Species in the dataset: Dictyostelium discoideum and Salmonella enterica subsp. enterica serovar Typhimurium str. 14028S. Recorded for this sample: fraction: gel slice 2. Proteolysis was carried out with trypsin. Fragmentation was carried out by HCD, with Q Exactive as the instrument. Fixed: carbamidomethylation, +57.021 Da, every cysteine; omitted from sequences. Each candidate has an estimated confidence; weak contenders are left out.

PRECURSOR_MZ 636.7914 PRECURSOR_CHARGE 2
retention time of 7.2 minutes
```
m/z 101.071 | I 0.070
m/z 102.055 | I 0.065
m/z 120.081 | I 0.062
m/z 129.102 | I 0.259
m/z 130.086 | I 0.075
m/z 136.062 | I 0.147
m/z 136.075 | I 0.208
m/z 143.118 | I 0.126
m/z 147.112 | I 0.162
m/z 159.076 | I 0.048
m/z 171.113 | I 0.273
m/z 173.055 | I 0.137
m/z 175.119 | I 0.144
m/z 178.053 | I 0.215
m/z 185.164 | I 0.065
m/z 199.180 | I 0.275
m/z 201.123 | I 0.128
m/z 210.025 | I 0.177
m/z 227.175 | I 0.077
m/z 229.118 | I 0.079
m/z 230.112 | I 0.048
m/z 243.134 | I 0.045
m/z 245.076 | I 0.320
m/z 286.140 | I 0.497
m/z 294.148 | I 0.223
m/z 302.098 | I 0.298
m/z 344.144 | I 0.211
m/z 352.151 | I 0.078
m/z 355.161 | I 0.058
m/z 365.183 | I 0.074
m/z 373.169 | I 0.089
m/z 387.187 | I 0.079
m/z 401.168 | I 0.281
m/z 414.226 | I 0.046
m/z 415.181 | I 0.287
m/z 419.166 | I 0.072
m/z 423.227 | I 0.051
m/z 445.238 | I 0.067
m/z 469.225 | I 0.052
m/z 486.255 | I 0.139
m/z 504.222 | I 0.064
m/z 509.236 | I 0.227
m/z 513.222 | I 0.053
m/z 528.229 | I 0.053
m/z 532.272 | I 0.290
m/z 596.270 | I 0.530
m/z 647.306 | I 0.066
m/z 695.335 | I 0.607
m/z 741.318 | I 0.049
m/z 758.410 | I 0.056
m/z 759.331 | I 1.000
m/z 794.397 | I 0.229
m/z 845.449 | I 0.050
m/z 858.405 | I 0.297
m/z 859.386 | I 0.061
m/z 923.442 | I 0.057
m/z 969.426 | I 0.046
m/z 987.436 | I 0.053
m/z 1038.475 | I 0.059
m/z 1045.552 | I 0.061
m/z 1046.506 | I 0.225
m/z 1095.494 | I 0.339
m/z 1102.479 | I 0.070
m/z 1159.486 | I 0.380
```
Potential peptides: {"IGDEVYSGSAM(ox)K": "very strong"}
Modified residues: oxidation on M11
Elemental formula: C53H85N13O21S
Intensity explained: 76%
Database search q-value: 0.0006
Measured neutral mass: 1271.568 Da
Residues whose order the peaks leave open: G8-S9
Labelled peaks: immonium E at 102.055, y1-H2O at 129.102, y1-NH3 at 130.086, immonium Y at 136.075, a2 at 143.118, y1 at 147.112, int(SA) at 159.076, b2 at 171.113, int(GD) at 173.055, int(EV-CO) at 201.123, int(EV) at 229.118, int(DE) at 245.076, b3 at 286.140, y2 at 294.148, int(GDE) at 302.098, int(DEV) at 344.144, y3 at 365.183, a4 at 387.187, int(GDEV) at 401.168, b4 at 415.181, y5-CH4SO at 445.238, y5 at 509.236, y6-CH4SO at 532.272, y6 at 596.270, y7-CH4SO at 695.335, y7-H2O at 741.318, y7 at 759.331, y8-CH4SO at 794.397, y8 at 858.405, y9-CH4SO at 923.442, y9-H2O at 969.426, y9 at 987.436, y10-CH4SO at 1038.475, y11-CH4SO at 1095.494, y10 at 1102.479, y11 at 1159.486